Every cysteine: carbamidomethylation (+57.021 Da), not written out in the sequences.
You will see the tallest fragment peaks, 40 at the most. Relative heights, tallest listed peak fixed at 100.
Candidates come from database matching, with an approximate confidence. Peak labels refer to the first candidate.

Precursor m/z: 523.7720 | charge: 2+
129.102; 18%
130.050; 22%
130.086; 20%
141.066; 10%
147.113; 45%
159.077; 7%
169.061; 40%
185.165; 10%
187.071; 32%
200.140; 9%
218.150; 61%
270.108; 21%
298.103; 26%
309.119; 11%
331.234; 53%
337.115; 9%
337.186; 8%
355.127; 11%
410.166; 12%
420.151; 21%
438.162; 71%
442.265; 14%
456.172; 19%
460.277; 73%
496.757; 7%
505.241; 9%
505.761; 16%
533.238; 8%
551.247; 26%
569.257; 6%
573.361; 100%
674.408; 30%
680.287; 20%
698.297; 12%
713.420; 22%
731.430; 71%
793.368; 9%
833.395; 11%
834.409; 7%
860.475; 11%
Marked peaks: y1 at 147.113; y2 at 218.150; y3 at 331.234; y4 at 460.277; y5 at 573.361; y6 at 674.408; y7 at 731.430; y8 at 860.475; b2 at 187.071; y1-18 at 129.102; y1-17 at 130.086; y2-18 at 200.140; y4-18 at 442.265; y7-18 at 713.420; b2-18 at 169.061; b3-18 at 298.103; b4-18 at 355.127; b5-18 at 456.172; b6-18 at 569.257; b7-18 at 698.297; a2 at 159.077
Possible peptides:
1. EGEGTLELAK [99%]
Precursor mass error: +0.3 ppm; Cleavages seen: 8 of 9; From protein: Rho GTPase-activating protein 22 (ARHGAP22, Q7Z5H3); Location: 262-271; Organism: Homo sapiens; Measured neutral mass: 1045.529 Da; Residues the ladder does not order: E1-G2

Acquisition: Species: Homo sapiens. For these spectra the fragmentation method was HCD.